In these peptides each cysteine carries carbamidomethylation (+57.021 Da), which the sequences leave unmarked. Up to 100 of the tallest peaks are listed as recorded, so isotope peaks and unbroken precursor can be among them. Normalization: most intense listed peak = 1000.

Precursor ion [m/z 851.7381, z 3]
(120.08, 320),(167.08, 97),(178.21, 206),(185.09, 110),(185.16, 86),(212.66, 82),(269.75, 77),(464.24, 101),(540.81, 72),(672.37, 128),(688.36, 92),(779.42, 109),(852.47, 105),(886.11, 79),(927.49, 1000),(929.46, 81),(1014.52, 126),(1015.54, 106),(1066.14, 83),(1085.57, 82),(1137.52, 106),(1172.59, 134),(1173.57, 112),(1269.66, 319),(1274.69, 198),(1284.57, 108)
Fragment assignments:
mz,ion
120.08,F immonium
167.08,int(PS-H2O)
185.09,int(PS)
464.24,y9++
672.37,y6
927.49,y9
1014.52,y10
1085.57,y11
1172.59,y12
1269.66,y13
1284.57,b15
Proposed peptide: AGSFGGGGGGGVFEFPSASPSAPAELSR
Estimated confidence: 60%
Also possible: n/a

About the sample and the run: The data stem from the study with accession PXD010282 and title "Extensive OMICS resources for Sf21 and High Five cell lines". The study's record names Spodoptera frugiperda and Trichoplusia ni. Experimental condition: strain: High Five; material: cells; extract: tryptic peptides, high pH reversed-phase prefractionated; method: MaxQuant Andromeda peak list, HCD FTMS. The proteins underwent trypsin digestion. Charge deconvolution was applied to those fragments whose charge was readable.